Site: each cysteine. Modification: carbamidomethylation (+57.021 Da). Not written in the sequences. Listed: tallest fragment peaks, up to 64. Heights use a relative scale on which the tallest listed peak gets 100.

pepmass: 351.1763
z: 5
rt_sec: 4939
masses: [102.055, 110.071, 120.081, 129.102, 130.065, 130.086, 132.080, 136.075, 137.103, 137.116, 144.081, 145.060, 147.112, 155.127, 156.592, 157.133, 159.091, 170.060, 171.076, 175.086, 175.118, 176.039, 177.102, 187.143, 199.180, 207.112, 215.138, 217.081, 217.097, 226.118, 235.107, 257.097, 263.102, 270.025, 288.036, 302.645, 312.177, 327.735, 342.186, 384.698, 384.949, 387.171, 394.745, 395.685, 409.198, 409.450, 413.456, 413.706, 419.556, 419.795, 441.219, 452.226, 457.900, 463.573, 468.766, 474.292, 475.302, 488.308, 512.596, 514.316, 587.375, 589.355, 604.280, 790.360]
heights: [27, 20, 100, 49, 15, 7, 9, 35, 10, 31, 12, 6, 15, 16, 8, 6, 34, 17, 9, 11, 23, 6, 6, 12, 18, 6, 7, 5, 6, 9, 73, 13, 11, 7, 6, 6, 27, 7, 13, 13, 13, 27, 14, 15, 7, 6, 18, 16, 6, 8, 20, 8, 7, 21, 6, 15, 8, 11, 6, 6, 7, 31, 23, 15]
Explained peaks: {"immonium E": 102.055, "immonium H": 110.071, "immonium F": 120.081, "immonium Y": 136.075, "y2++": 156.592, "immonium W": 159.091, "y1": 175.118, "b2": 217.081, "y4++": 302.645, "y2": 312.177, "y5-NH3++": 387.171, "y5++": 395.685, "y3": 441.219, "y6++": 452.226, "y10+++": 463.573, "y11+++": 512.596, "y4": 604.280, "y5": 790.360}
Candidate: TDFDKNKIWYEHR (very strong)
Chemical formula: C80H114N22O23; Theoretical neutral mass: 1750.8427 Da; Share of listed intensity explained: 41%; Taxon: Homo sapiens; Precursor neutral mass: 1750.845 Da

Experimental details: The specimen is from Homo sapiens. FFPE tissue protein extraction, Super-SILAC heavy reference spike-in, FASP digestion, strong anion exchange (SAX) fractionation into six fractions, LC-MS/MS on Q Exactive. Sample details: material: prostate tissue (FFPE radical prostatectomy); extract: whole cell protein extract, SAX fractionated; method: Super-SILAC spike-in reference, Q Exactive. Peptides were generated by digestion with trypsin. Spectra were acquired by HCD fragmentation.